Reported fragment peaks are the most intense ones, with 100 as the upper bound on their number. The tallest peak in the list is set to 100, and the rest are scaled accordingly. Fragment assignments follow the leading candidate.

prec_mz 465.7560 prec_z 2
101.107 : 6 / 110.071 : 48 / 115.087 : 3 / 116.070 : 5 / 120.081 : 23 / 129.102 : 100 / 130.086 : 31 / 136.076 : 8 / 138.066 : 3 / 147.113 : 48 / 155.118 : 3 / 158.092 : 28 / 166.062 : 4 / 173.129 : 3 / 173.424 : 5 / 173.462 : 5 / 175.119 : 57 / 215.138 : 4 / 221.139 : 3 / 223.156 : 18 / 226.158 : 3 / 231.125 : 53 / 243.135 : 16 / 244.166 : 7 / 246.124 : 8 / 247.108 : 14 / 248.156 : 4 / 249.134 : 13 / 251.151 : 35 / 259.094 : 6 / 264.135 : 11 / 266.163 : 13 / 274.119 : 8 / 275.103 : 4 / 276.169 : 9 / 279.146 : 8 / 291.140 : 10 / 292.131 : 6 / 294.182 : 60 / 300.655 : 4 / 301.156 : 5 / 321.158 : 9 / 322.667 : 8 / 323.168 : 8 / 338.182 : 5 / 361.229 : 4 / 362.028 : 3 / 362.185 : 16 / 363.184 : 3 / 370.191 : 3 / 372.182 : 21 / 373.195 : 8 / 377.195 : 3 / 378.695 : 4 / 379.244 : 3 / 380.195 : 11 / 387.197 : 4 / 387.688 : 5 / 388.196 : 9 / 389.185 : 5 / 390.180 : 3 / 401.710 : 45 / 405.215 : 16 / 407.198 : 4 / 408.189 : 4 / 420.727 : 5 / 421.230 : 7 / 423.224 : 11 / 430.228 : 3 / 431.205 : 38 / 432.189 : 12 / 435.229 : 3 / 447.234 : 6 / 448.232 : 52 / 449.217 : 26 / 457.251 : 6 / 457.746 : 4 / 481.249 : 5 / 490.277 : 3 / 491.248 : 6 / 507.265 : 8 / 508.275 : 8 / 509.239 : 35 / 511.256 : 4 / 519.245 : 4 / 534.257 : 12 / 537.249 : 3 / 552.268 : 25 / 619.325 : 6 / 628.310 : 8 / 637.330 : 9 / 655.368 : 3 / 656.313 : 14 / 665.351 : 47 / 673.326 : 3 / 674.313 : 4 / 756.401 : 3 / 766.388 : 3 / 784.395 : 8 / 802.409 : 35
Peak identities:
101.107	a1
110.071	imm H
120.081	imm F
129.102	y1-H2O
130.086	y1-NH3
147.113	y1
249.134	b2-NH3
266.163	b2
276.169	y2-H2O
294.182	y2
362.185	int. HLE-H2O
379.244	b3
380.195	int. HLE
401.710	y6^2
405.215	y3-H2O
423.224	y3
490.277	b4-H2O
509.239	int. HLEE
519.245	int. LEEF
534.257	y4-H2O
552.268	y4
619.325	b5-H2O
637.330	b5
665.351	y5
756.401	a6
766.388	b6-H2O
784.395	b6
802.409	y6
Proposed peptides:
  KHLEEFK [0.99]
Mods: none | Calculated mass: 929.4971 Da | Precursor error: +0.4 ppm | Share of listed intensity explained: 48% | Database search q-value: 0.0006 | Observed mass: 929.497 Da | Residues the ladder does not order: none

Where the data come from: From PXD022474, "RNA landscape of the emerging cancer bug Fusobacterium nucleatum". The sample under study is from Fusobacterium nucleatum subsp. nucleatum ATCC 23726. Sample conditions: strain: ATCC 23726. Digestion of the proteins employed trypsin. Instrument = Orbitrap Fusion; fragmentation = HCD.